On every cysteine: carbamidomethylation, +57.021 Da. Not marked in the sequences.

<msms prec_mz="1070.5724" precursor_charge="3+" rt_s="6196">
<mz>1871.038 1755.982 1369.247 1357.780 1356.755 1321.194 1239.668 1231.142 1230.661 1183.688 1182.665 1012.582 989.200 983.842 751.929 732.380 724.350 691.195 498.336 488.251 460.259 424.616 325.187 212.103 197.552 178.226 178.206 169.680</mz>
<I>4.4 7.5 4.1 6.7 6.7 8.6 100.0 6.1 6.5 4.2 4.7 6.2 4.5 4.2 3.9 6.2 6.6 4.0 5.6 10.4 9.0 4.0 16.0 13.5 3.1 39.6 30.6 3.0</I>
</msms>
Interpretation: LMPNLYPPETIADGVK(gg)SSIGLNTWPIIR
Certainty: toss-up
Fragment assignments: 498.336 [y(4)], 1012.582 [y(8)], 1356.755 [y(12)], 1239.668 [y(22)(2+)], 1321.194 [y(23)(2+)], 732.380 [b(6)], 1230.661 [y(22)-H2O(2+)], 1231.142 [y(22)-NH3(2+)], 1369.247 [y(24)-NH3(2+)], 212.103 [int. PN], 325.187 [int. PNL], 488.251 [int. PNLY]

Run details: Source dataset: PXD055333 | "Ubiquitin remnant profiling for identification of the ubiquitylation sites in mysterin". Sample species: Homo sapiens. Conditions of this sample: strain: HEK293T; material: cells; genotype: mysterin RING finger mutant (H4014N) overexpression; extract: K-ε-GG ubiquitin remnant peptide enrichment. The proteins were cleaved with trypsin. Acquisition details: instrument Orbitrap Fusion Lumos, fragmentation HCD.